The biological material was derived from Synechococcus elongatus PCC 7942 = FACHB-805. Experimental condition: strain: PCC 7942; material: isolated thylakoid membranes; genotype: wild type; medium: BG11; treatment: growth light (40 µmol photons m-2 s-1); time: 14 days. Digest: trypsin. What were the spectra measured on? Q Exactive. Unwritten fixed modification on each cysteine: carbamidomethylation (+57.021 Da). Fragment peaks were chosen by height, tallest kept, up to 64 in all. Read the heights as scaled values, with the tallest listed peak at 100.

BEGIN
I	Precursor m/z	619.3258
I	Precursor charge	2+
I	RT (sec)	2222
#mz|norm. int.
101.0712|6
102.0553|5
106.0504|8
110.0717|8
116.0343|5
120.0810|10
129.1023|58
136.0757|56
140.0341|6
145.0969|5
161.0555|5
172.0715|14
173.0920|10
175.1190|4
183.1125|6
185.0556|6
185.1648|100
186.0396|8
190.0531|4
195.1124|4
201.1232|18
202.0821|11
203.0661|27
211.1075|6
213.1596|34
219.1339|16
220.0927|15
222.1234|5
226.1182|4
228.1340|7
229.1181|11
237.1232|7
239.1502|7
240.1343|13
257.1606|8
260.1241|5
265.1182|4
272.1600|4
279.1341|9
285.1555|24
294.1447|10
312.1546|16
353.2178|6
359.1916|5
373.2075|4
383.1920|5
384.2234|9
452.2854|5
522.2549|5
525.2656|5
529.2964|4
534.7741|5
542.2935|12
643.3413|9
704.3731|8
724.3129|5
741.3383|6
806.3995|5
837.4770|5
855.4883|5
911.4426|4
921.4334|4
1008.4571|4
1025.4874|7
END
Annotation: [(106.0504, "y1 +S"), (220.0927, "y2 +N"), (741.3383, "y6"), (911.4426, "y8 +GL"), (1025.4874, "y9 +N"), (213.1596, "b2 +VL"), (384.2234, "b4 +NG"), (855.4883, "b8"), (202.0821, "y2-H2O"), (203.0661, "y2-NH3"), (724.3129, "y6-NH3"), (1008.4571, "y9-NH3"), (837.4770, "b8-H2O"), (185.1648, "a2"), (172.0715, "NG internal"), (228.1340, "LN internal"), (237.1232, "TY-CO internal"), (265.1182, "TY internal"), (285.1555, "LNG internal"), (359.1916, "KET internal"), (522.2549, "KETY internal"), (102.0553, "Imm-E"), (136.0757, "Imm-Y")]
Putative peptide: VLNGLKETYNS
How sure: 99%
PTMs: none
Calculated mass: 1236.6350 Da
Precursor mass error: +1.6 ppm
Backbone bonds with an ion: 7 of 10
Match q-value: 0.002
Protein match: Allophycocyanin beta chain (apcB, P06113)
Location: 108-118
Protein's organism: Synechococcus sp.
Observed mass: 1236.637 Da
Peptide ends: one end was not made by the enzyme
Residues whose order the peaks leave open: V1-L2, K6-T8